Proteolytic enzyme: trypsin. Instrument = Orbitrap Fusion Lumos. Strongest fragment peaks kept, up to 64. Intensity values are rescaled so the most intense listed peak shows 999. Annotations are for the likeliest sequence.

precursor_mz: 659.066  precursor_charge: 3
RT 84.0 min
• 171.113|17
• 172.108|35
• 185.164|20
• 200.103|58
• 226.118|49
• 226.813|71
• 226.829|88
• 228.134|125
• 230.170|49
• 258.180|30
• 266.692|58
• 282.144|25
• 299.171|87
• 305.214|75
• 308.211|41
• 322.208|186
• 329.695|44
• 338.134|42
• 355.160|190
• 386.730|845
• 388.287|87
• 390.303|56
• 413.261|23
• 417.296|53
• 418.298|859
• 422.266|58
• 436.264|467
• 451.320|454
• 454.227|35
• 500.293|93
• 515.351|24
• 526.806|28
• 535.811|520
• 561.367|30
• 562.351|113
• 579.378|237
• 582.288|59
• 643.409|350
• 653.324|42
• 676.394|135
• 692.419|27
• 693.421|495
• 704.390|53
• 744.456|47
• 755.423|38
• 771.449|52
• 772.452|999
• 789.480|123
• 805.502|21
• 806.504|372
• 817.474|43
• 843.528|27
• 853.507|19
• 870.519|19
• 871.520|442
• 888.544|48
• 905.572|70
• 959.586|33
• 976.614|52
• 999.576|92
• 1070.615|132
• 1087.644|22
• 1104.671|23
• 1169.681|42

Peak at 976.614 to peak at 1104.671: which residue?
The match is glutamine (Q): gap 128.057, residue mass 128.059.

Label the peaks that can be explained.
451.320 → y1
579.378 → y2
693.421 → y3
806.504 → y4
905.572 → y5
976.614 → y6
1104.671 → y7
418.298 → b1
515.351 → b2
643.409 → b3
772.452 → b4
871.520 → b5
999.576 → b6
1070.615 → b7
1169.681 → b8
561.367 → y2-H2O
562.351 → y2-NH3
676.394 → y3-NH3
789.480 → y4-NH3
888.544 → y5-NH3
959.586 → y6-NH3
1087.644 → y7-NH3
755.423 → b4-NH3
853.507 → b5-H2O
390.303 → a1
744.456 → a4
843.528 → a5
171.113 → AV internal
172.108 → QA-CO internal
200.103 → QA internal
226.118 → PQ internal
228.134 → VQ internal
299.171 → VQA internal
355.160 → PQE internal
454.227 → PQEV internal
582.288 → PQEVQ internal
653.324 → PQEVQA internal
305.214 → tag ion

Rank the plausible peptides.
(tmtpro)-LPQEVQAVLNQK(tmtpro), near certain

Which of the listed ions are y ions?
y1, y2, y3, y4, y5, y6 and y7.

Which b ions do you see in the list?
b1, b2, b3, b4, b5, b6, b7 and b8.

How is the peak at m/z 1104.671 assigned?
Peak m/z 1104.671 -> y7: the last 7 residues (QAVLNQK), charge 1+.

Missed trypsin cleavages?
Missed sites: 0.